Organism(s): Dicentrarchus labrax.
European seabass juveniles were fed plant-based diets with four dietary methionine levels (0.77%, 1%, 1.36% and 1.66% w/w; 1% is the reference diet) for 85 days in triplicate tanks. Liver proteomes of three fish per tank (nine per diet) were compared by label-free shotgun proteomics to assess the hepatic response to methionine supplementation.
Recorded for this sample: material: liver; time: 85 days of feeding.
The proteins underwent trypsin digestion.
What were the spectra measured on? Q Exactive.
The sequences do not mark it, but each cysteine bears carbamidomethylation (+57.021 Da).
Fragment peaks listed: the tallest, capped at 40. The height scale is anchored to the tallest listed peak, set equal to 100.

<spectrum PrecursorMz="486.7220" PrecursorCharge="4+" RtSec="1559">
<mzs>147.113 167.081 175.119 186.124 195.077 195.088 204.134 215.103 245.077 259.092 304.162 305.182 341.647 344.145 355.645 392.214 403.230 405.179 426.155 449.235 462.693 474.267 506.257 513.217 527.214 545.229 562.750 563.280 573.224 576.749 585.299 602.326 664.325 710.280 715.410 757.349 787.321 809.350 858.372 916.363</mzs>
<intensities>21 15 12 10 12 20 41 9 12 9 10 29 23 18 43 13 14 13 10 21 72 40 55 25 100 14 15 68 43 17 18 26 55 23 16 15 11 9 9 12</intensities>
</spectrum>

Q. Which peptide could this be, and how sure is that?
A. HGCAFHVDEVQTGGGSTGK
Confidence: secure

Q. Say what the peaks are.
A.
- y1, 147.113
- y2-H2O, 186.124
- b2, 195.088
- y2, 204.134
- internal-VD, 215.103
- internal-DE, 245.077
- y3, 305.182
- internal-VDE, 344.145
- b6^2, 355.645
- y4, 392.214
- b7^2, 405.179
- b4, 426.155
- y5, 449.235
- b8^2, 462.693
- y6, 506.257
- b9^2, 527.214
- a5, 545.229
- y7, 563.280
- b5, 573.224
- b10^2, 576.749
- y8, 664.325
- b6, 710.280
- b7, 809.350